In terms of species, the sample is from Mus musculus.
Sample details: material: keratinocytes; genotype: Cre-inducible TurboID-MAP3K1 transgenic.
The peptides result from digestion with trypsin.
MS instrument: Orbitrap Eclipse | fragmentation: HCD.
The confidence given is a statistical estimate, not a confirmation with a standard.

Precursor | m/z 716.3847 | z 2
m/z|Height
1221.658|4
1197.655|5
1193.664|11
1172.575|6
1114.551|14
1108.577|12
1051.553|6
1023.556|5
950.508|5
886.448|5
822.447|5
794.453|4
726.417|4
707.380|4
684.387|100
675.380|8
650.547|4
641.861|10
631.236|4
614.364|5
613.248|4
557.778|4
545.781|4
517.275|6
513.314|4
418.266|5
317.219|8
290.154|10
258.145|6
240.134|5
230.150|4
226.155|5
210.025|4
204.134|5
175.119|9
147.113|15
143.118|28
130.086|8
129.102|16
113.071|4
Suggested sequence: (+57.02)-ISVREPM(+15.99)QTGIK (fair)
Assigned peaks: 684.387 -> prec-64^2, 143.118 -> a1, 129.102 -> y1-18, 147.113 -> y1, 1108.577 -> b10-64, 130.086 -> y1-17, 317.219 -> y3, 1051.553 -> b9-64, 1172.575 -> b10, 258.145 -> b2, 950.508 -> b8-64, 418.266 -> y4, 822.447 -> b7-64, 240.134 -> b2-18, 1197.655 -> y11-64, 886.448 -> b7, 230.150 -> a2, 513.314 -> b4, 707.380 -> prec-18^2, 1221.658 -> b11-64, 726.417 -> y7-64